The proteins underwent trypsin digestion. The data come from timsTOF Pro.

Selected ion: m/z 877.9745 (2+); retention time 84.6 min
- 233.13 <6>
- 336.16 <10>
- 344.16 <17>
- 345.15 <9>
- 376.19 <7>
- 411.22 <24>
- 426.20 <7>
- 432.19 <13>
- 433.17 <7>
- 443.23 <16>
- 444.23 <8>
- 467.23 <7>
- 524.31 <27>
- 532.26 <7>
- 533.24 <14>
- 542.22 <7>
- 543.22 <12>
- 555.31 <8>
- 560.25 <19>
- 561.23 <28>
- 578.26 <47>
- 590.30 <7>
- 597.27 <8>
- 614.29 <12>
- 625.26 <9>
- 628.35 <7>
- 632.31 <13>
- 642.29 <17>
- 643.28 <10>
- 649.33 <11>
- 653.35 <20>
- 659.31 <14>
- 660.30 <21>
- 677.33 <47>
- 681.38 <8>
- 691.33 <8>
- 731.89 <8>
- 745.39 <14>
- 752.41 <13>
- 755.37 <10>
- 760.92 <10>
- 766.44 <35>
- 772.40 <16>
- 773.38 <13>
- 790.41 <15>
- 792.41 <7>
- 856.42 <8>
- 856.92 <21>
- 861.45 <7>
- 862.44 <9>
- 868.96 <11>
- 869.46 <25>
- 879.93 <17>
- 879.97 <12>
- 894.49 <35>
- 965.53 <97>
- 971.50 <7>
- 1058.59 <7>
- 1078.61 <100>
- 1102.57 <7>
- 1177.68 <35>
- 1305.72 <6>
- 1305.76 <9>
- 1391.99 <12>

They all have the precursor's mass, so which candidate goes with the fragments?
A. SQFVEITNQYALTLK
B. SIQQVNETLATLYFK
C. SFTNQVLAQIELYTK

Result: C, SFTNQVLAQIELYTK. Matched b and y ions by option: 0 for A, 0 for B and 15 for C.

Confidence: 0.99
Matched peaks: b3 336.16; internal TNQ 344.16; y3 411.22; b4-H2O 432.19; b4-NH3 433.17; y4 524.31; b5-H2O 560.25; b5-NH3 561.23; b5 578.26; a6 649.33; y5 653.35; b6-H2O 659.31; b6-NH3 660.30; b6 677.33; y13-NH3++ 752.41; y13++ 760.92; y6 766.44; b7-H2O 772.40; b7-NH3 773.38; b7 790.41; b8 861.45; precursor-H2O++ 868.96; precursor-NH3++ 869.46; y7 894.49; y8 965.53; b9-H2O 971.50; y9 1078.61; y10 1177.68; y11 1305.76